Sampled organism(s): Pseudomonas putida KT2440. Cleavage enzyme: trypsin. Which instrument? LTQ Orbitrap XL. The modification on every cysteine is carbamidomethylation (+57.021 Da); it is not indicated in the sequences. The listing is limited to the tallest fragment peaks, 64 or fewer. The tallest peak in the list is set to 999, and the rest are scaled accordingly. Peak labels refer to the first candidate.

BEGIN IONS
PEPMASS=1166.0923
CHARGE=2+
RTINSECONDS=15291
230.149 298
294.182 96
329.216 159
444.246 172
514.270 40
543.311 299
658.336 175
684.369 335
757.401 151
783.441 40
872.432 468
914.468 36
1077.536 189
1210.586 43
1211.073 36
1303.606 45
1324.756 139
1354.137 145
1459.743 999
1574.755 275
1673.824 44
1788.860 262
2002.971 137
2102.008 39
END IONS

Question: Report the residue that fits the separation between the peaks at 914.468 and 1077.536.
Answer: Observed 163.068, residue mass 163.063, matched to tyrosine (Y).

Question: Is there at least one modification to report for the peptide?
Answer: The answer is no.

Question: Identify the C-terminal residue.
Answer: That is phenylalanine (F).

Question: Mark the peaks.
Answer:
294.182 y2 +KF
514.270 y4 +GY
684.369 y6 +GL
783.441 y7 +V
914.468 y8 +M
1077.536 y9 +Y
1459.743 y12 +PWV
1574.755 y13 +D
1673.824 y14 +V
1788.860 y15 +D
2002.971 y17 +DV
2102.008 y18 +V
230.149 b2 +TK
329.216 b3 +V
444.246 b4 +D
543.311 b5 +V
658.336 b6 +D
757.401 b7 +V
872.432 b8 +D

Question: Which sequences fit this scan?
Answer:
  TKVDVDVDPWVYMVGLGYKF (95%)
  TKVDVDVDPWVYMVGIGYKF (5%)
The I/L forms fit the peaks equally well.

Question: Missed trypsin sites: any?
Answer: 2 missed, following K2 and K19.

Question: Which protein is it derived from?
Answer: Outer membrane protein OprG (oprG, Q88QI8), residues 208 to 227.

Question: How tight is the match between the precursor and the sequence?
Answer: The theoretical m/z is 1166.0901, which gives an error of +1.9 ppm.